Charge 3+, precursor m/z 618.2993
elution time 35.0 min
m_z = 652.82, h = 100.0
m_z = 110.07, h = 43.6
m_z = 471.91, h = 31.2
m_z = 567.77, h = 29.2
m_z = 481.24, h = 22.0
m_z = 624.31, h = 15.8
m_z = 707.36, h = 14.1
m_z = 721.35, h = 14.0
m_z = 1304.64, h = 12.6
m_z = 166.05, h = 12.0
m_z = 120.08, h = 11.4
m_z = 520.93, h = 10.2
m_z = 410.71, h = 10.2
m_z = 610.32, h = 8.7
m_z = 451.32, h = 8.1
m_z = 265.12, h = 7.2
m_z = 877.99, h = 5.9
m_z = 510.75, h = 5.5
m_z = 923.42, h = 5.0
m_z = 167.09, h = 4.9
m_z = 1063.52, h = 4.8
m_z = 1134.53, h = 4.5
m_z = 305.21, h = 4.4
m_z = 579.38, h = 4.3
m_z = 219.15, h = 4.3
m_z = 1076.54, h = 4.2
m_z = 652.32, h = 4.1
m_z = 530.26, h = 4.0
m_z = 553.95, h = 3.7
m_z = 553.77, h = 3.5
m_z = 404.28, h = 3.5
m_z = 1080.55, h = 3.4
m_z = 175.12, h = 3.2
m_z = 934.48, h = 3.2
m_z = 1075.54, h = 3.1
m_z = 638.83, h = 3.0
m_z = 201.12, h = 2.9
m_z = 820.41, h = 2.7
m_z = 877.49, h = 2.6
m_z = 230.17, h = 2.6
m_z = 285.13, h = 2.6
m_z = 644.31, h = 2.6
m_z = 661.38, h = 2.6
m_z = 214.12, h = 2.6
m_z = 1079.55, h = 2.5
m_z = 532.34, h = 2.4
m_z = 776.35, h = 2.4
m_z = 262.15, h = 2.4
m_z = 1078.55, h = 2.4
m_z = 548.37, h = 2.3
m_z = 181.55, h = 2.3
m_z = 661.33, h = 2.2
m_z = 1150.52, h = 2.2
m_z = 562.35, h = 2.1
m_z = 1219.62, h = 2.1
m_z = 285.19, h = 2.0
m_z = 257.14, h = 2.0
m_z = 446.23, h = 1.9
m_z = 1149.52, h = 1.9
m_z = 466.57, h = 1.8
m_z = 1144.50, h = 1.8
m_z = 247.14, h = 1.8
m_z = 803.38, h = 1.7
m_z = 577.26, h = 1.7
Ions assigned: y1 166.05, y2 265.12, b4 820.41, b4^2 410.71, b5^2 446.23, b6^2 510.75, b7 1134.53, b7^2 567.77, b8^2 624.31, b9 1304.64, b9^2 652.82, b10^2 721.35, y2-64 201.12, b4-17 803.38, b9-17^2 644.31, internal FV-28 219.15, internal FV 247.14, internal HF-28 257.14, internal HF 285.13, immonium H 110.07, immonium F 120.08, tag ion 305.21
Putative peptide: [TMTpro]-RDEDAENLGHFVM[Oxidation] - 99%
PTMs: a TMTpro tag on the N-terminus and oxidation on M13; Elemental formula: C72[13C]7H122N20[15N]2O27S; Precursor mass error: +0.8 ppm; Share of listed intensity explained: 59%; Bond coverage: 9 of 12; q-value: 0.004; Source protein: Sodium/potassium-transporting ATPase subunit beta-2 (Atp1b2, P14231); Protein positions: 204-216; Organism: Mus musculus; Neutral mass: 1851.876 Da; Cleavage: one end was not made by the enzyme

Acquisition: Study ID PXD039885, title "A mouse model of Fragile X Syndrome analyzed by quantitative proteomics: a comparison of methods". Organism of origin: Mus musculus. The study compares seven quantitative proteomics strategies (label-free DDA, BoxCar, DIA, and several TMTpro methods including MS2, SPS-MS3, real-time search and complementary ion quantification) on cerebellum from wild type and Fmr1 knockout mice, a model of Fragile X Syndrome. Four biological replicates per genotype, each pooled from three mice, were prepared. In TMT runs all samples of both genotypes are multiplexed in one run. Experimental condition: material: cerebellum; tmt mix: wild type and Fmr1 knockout. Cleavage enzyme: trypsin. Note that the data were acquired on Orbitrap Eclipse with HCD fragmentation.